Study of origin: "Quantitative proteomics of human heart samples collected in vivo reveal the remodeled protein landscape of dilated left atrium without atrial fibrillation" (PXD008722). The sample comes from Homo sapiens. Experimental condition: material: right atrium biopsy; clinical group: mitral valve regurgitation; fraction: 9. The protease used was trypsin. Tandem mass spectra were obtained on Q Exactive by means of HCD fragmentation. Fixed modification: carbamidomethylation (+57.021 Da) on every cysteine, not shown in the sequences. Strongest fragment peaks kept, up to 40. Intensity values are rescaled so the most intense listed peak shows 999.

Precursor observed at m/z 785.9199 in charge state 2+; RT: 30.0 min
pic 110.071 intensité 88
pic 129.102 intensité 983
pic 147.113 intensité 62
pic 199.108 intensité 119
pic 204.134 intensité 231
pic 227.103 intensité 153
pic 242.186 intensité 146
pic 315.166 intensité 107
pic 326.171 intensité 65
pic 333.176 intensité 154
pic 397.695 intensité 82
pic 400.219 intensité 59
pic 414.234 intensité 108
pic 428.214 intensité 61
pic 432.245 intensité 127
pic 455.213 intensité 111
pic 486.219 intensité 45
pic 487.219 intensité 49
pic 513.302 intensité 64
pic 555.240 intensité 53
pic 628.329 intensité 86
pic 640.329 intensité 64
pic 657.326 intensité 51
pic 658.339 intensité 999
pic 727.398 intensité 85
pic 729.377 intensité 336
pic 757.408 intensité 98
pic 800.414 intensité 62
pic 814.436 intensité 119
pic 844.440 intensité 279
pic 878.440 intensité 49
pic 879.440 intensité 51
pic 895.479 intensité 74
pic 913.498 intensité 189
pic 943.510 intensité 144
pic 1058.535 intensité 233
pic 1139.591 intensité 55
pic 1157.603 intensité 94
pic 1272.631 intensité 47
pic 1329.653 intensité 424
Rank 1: IKGDVDVSVPEVEGK
Confidence in the match: 99%
Molecular formula: C68H115N17O25 | Monoisotopic mass: 1569.8250 Da | Error: +0.2 ppm | Share of listed intensity explained: 91% | Cleavages seen: 13 of 14 | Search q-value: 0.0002 | Taxon: Homo sapiens | Observed mass: 1569.825 Da | Stretches of unproven order: P10-E11
Labelled peaks:
mz,ion
147.11,y1 +K
204.13,y2 +G
333.18,y3 +E
432.25,y4 +V
658.34,y6 +PE
757.41,y7 +V
844.44,y8 +S
943.51,y9 +V
1058.54,y10 +D
1157.60,y11 +V
1272.63,y12 +D
1329.65,y13 +G
729.38,y14²⁺ +K
242.19,b2 +IK
414.23,b4 +GD
513.30,b5 +V
628.33,b6 +D
727.40,b7 +V
814.44,b8 +S
913.50,b9 +V
1139.59,b11 +PE
129.10,y1-H2O
315.17,y3-H2O
640.33,y6-H2O
895.48,b9-H2O
199.11,int. PE-CO
227.10,int. PE
326.17,int. VPE
400.22,int. KGDV
455.21,int. PEVE